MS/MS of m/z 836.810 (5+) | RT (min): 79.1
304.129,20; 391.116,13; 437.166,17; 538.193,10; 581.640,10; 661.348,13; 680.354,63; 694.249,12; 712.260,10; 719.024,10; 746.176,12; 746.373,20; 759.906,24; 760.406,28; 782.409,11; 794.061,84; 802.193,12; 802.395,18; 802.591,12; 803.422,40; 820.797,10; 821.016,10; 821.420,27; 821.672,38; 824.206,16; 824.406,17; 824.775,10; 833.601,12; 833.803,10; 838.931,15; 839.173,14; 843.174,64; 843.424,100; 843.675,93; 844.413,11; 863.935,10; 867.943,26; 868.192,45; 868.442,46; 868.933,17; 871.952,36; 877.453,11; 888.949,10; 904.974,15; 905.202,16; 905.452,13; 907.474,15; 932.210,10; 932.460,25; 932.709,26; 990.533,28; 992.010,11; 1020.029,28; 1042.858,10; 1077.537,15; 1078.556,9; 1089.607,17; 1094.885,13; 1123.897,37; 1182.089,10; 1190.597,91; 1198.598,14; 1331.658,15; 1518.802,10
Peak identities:
| m/z | ion |
|---|---|
| 1518.802 | y13 |
| 759.906 | y13^2+ |
| 803.422 | y14^2+ |
| 871.952 | y15^2+ |
| 581.640 | y15^3+ |
| 907.474 | y16^2+ |
| 661.348 | y18^3+ |
| 1020.029 | y19^2+ |
| 680.354 | y19^3+ |
| 1077.537 | y20^2+ |
| 1190.597 | y22^2+ |
| 794.061 | y22^3+ |
| 1094.885 | y30^3+ |
| 1123.897 | y31^3+ |
| 437.166 | b4 |
| 712.260 | b6 |
| 1182.089 | y22-NH3^2+ |
| 304.129 | b3-H2O |
| 694.249 | b6-H2O |
| 538.193 | internal FDQM[Oxidation] |
| 760.406 | y13^2+ 13C |
Proposed peptide: SSFDQM[Oxidation]VSGTSFQRLIPEDGPAAHSPEQVQRLIFCTGK
Match confidence: probable
Modifications: oxidation on M6
Formula: C181H283N51O59S2
Monoisotopic mass: 4179.0154 Da
Cleavages seen: 12 of 37
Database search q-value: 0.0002
From protein: 2-oxoglutarate dehydrogenase-like, mitochondrial (Ogdhl, E9Q7L0)
Taxon: Mus musculus
Observed mass: 4179.014 Da

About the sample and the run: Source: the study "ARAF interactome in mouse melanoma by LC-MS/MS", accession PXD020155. Sample from Mus musculus. Sample conditions: strain: NRAS-mutated mouse melanoma cells; material: cultured melanoma cells; medium: HAM F-12 with 10% fetal bovine serum; extract: anti-ARAF immunoprecipitation, on-bead tryptic digest. For digestion, trypsin was used. Fragmentation by HCD; spectra measured on Q Exactive HF-X.